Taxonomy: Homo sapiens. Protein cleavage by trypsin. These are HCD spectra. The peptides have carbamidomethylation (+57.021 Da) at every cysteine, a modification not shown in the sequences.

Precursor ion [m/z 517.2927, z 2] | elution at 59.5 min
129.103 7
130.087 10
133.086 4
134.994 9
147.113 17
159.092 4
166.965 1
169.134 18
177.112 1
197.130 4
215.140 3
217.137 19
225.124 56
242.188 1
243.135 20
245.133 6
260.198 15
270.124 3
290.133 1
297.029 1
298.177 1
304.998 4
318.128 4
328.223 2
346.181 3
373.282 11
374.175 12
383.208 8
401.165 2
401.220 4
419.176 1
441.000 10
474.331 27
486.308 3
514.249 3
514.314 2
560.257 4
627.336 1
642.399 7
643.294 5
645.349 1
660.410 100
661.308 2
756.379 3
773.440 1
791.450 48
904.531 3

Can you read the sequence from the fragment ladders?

A neutral mass of 1032.571 Da follows from the precursor at m/z 517.2927 with charge 2+.

We read the y series from the C-terminus, starting from water plus a proton (19.018):
y1 147.113: +128.095 = K
y2 260.198: +113.085 = L/I
y3 373.282: +113.084 = L/I
y4 474.331: +101.049 = T
y5 660.410: +186.079 = W
y6 791.450: +131.040 = M
y7 904.531: +113.081 = L/I
From the last y ion up to MH+: 129.05 = a mass that would fit E

In the b series, reading runs from the N-terminus and begins at a proton (1.007):
b2 243.135: +242.128 = a gap consistent with E + L/I, or K + N
b3 374.175: +131.040 = M
b4 560.257: +186.082 = W
b5 661.308: +101.051 = T
From the final b ion to the full peptide (MH+, water subtracted): 354.26 = an unassigned stretch

Partial sequence: [129.05 Da]LMWTLLK. Mass does not tell L from I, so L stands for either.

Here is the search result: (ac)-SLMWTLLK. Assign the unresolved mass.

Gap 129.05 -> (ac)-S (129.043)
Calculated mass 1032.568 Da; observed 1032.571 Da.

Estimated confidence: 99%
Ions assigned: 660.410: y5 | 225.124: b2-18 | 791.450: y6 | 474.331: y4 | 243.135: b2 | 217.137: int LM-28 | 147.113: y1 | 260.198: y2 | 374.175: b3 | 373.282: y3 | 130.087: y1-17 | 383.208: int WTL-18 | 129.103: y1-18 | 642.399: y5-18 | 245.133: int LM | 643.294: b5-18 | 560.257: b4 | 159.092: immonium W | 318.128: int MW | 401.220: int WTL | 904.531: y7 | 215.140: a2 | 346.181: a3 | 756.379: b6-18 | 328.223: int TLL | 401.165: int MWT-18 | 661.308: b5 | 419.176: int MWT | 242.188: y2-18 | 290.133: int MW-28 | 773.440: y6-18